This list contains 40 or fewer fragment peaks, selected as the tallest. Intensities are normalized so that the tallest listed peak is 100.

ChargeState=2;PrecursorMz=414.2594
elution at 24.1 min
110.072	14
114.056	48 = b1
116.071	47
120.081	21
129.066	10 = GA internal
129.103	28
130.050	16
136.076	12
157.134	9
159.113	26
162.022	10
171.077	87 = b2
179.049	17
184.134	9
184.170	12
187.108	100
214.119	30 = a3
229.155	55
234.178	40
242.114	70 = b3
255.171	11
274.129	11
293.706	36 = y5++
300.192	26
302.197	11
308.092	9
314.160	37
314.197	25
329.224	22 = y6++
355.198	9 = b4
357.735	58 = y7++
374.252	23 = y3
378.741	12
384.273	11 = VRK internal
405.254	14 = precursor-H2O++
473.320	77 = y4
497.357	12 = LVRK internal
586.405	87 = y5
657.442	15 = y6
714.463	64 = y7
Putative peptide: [Acetyl]-AGALVRKA [very strong, 99%]
Chemical formula: C36H66N12O10
Monoisotopic mass: 826.5025 Da
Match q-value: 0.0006
Source protein: Mitochondrial pyruvate carrier 1 (Mpc1, P63030)
Organism: Mus musculus
Measured neutral mass: 826.504 Da

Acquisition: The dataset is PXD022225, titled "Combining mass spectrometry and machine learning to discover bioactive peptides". The biological source of the sample is Mus musculus. The peptides were analyzed without enzymatic digestion. Which fragmentation method? HCD.